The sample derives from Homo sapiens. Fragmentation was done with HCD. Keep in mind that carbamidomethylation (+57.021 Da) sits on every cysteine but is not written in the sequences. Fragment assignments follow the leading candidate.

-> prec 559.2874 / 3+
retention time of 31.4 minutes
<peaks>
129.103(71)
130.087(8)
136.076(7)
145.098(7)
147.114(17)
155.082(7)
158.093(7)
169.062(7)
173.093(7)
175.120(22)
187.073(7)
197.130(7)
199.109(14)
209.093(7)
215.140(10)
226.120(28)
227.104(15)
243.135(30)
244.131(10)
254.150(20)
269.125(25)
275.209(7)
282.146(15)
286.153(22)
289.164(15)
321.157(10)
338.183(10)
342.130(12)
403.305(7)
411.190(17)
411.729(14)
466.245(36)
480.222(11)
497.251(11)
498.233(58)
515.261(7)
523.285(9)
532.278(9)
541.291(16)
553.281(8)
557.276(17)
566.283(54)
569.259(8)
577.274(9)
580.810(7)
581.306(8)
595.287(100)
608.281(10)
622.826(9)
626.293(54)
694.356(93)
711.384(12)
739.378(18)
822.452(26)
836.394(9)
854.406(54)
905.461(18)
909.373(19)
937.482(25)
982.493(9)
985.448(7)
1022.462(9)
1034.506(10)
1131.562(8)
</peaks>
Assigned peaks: y1 at 175.120, y2 at 338.183, y3 at 466.245, y4 at 595.287, y5 at 694.356, y6 at 822.452, y6++ at 411.729, y7 at 937.482, b2 at 286.153, b4 at 498.233, b5 at 626.293, b6 at 739.378, b7 at 854.406, b8 at 982.493, b9++ at 541.291, y1-NH3 at 158.093, y2-NH3 at 321.157, y4-H2O at 577.274, y9-H2O++ at 580.810, y9-NH3++ at 581.306, b2-NH3 at 269.125, b4-H2O at 480.222, b5-H2O at 608.281, b7-H2O at 836.394, b9-H2O++ at 532.278, a6 at 711.384, prec-H2O+++ at 553.281, int DK at 244.131, int RPDQ at 497.251, int PDQLD at 569.259, immonium Y at 136.076
Possible identities:
- Q[Deamidated]RPDQLDKVEQYR - almost certain, 99%
PTMs: deamidation on Q1
Molecular formula: C71H114N22O25
Precursor mass error: +4.7 ppm
Matched intensity: 59%
Bond coverage: 10 of 12
Protein: Exocyst complex component 3 (EXOC3, O60645)
Location: 21-33
Organism: Homo sapiens
Neutral mass: 1674.840 Da
Residues whose order the peaks leave open: Q1-R2, P3-D4